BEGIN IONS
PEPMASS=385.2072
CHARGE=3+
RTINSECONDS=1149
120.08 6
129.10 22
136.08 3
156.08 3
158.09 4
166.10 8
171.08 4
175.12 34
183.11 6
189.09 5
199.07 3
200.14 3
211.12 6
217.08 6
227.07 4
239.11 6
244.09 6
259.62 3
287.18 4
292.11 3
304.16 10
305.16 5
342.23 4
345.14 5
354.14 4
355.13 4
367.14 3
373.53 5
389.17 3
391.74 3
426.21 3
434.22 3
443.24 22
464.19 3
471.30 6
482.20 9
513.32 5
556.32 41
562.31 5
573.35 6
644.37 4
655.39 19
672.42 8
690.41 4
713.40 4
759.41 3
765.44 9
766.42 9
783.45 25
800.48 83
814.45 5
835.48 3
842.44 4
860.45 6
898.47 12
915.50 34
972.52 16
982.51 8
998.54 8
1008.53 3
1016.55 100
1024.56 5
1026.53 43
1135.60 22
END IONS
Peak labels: 175.12 -> y1 +R; 304.16 -> y2 +E; 573.35 -> y4 +IR; 287.18 -> y4++; 672.42 -> y5 +V; 800.48 -> y6 +Q; 915.50 -> y7 +D; 1016.55 -> y8 +T; 239.11 -> b2 +HT; 354.14 -> b3 +D; 482.20 -> b4 +Q; 158.09 -> y1-NH3; 443.24 -> y3-NH3; 556.32 -> y4-NH3; 655.39 -> y5-NH3; 783.45 -> y6-NH3; 391.74 -> y6-H2O++; 898.47 -> y7-NH3; 998.54 -> y8-H2O; 464.19 -> b4-H2O; 211.12 -> a2; 189.09 -> int TD-CO; 199.07 -> int TD-H2O; 217.08 -> int TD; 244.09 -> int DQ; 345.14 -> int TDQ
Top hit: HTDQVIRER [near certain]
PTMs: none
Calculated mass: 1152.6000 Da
Mass error: -0.2 ppm
Explained intensity: 64%
Backbone bonds with an ion: 7 of 8
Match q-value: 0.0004
From protein: Cytochrome P450 4B1 (CYP4B1, P13584)
Protein's organism: Homo sapiens
Observed mass: 1152.600 Da

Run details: Taxonomy: Homo sapiens. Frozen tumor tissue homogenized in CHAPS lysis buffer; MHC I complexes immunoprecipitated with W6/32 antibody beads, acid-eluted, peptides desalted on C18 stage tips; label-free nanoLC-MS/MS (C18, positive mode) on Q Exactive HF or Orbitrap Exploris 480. Recorded for this sample: material: lung tumor tissue; clinical group: non-small cell lung carcinoma; extract: MHC class I immunoprecipitation (W6/32), eluted peptides. Measurement was carried out with no protease digestion.